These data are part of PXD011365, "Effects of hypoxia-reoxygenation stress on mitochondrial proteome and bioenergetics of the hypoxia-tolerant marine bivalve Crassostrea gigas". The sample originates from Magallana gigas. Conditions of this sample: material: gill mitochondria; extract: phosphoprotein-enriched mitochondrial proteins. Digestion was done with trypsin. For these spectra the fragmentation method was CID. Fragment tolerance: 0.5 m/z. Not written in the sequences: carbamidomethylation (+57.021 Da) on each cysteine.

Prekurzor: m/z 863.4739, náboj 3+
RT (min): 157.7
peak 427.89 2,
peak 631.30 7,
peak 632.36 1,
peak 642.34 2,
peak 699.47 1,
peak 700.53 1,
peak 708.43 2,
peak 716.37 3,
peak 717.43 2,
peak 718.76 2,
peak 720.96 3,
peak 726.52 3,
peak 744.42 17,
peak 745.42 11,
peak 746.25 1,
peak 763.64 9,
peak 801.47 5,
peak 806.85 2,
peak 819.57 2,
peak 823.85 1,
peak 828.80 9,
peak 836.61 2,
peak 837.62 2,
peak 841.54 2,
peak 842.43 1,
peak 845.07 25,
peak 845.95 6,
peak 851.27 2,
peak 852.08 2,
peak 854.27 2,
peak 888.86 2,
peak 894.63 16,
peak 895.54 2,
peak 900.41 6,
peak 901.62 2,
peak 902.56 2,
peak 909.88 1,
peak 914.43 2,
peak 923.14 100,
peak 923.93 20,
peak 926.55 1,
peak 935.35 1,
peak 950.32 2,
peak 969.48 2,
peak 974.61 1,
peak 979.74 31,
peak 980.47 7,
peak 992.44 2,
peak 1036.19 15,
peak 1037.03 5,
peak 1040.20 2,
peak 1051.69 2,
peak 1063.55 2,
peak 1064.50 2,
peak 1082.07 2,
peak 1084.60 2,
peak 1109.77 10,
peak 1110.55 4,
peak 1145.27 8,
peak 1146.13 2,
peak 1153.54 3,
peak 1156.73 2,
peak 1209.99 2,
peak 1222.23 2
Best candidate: GLEAFLLGVYNLETTLPDGKPNVK - 90%
Monoisotopic mass: 2587.3898 Da
Precursor error: +3.9 ppm
Bond coverage: 9 of 23
Order not shown by the fragments: G1-E3, N11-L16, P17-K24
Ions assigned: 923.14: y17^2 | 979.74: y18^2 | 845.07: y15^2 | 744.42: b7 | 894.63: y16^2 | 1036.19: y19^2 | 1109.77: y20^2 | 763.64: y14^2 | 1145.27: y21^2 | 631.30: b6 | 900.41: b9 | 801.47: b8 | 716.37: a7 | 726.52: b7-H2O | 854.27: y8 | 1063.55: b10 | 1064.50: b10+i | 632.36: b6+i